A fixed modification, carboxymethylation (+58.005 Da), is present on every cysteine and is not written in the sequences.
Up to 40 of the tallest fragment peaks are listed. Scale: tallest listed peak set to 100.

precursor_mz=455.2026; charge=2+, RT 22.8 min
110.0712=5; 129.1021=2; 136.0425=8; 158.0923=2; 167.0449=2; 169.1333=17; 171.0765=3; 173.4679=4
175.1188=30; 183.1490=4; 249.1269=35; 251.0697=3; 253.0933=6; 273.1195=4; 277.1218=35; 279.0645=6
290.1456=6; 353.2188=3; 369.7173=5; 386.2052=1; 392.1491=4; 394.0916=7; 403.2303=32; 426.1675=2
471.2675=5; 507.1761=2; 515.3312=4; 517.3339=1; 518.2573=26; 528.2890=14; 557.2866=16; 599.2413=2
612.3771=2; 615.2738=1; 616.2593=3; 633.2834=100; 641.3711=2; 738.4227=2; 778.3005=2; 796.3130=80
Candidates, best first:
* LM(diox)DDLDR, tentative, 45%
* LM(diox)DDIDR, tentative, 45%
Observed mass: 908.391 Da
Matched peaks for the leading candidate: 158.0923 (y1-NH3) | 175.1188 (y1) | 249.1269 (a2) | 251.0697 (M(diox)D-CO internal) | 273.1195 (y2-NH3) | 277.1218 (b2) | 279.0645 (M(diox)D internal) | 290.1456 (y2) | 386.2052 (y3-NH3) | 392.1491 (b3) | 394.0916 (M(diox)DD internal) | 403.2303 (y3) | 507.1761 (b4) | 518.2573 (y4) | 615.2738 (y5-H2O) | 616.2593 (y5-NH3) | 633.2834 (y5) | 778.3005 (y6-H2O) | 796.3130 (y6)

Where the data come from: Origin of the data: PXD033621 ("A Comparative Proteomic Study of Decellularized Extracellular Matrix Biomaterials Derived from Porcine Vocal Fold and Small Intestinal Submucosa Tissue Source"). Taxon: Sus scrofa. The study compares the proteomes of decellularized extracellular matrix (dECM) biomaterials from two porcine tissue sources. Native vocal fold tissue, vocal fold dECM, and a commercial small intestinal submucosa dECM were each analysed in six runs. Sample details: material: small intestinal submucosa; treatment: decellularized (commercial). Proteins were subjected to digestion with trypsin. For these measurements the instrument was Orbitrap Fusion.